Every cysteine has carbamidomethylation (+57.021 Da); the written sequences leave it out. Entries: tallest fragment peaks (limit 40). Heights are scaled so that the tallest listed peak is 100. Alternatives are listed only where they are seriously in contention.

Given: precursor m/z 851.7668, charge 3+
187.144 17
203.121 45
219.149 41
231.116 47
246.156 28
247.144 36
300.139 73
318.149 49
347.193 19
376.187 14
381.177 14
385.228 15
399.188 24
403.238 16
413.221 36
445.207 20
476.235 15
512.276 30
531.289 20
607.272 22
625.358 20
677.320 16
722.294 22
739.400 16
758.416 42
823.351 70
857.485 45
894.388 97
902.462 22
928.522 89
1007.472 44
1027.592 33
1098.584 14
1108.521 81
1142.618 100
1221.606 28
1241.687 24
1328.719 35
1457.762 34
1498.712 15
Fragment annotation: 347.193: y3, 476.235: y4, 607.272: y5, 823.351: y7, 894.388: y8, 1007.472: y9, 1108.521: y10, 1221.606: y11, 1498.712: y13, 231.116: b2, 318.149: b3, 300.139: b3-H2O, 413.221: b4-H2O, 203.121: a2, 399.188: int PDSV, 512.276: int PDSVI, 625.358: int PDSVII
Proposed sequence: VMSIPDSVIINYLTLATDMEAEK 0.99
Modifications: none
Chemical formula: C112H185N25O38S2
Precursor mass error: +1.2 ppm
Bonds covered: 11 of 22
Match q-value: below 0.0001
Taxon: Photorhabdus laumondii
Looks chimeric with: FVESVDVAVNLGIDAR [z=2] - 246.156: y2, 247.144: b2, 376.187: b3, 531.289: y5, 677.320: b6, 758.416: y7, 857.485: y8, 928.522: y9, 1027.592: y10, 1142.618: y11, 1241.687: y12, 1328.719: y13, 1457.762: y14

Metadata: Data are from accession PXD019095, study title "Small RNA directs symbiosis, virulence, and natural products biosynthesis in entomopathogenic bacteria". Taxonomy: Photorhabdus laumondii. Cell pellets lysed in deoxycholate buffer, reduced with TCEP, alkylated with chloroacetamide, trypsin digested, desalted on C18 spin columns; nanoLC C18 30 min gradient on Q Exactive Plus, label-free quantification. Proteolytic enzyme: trypsin.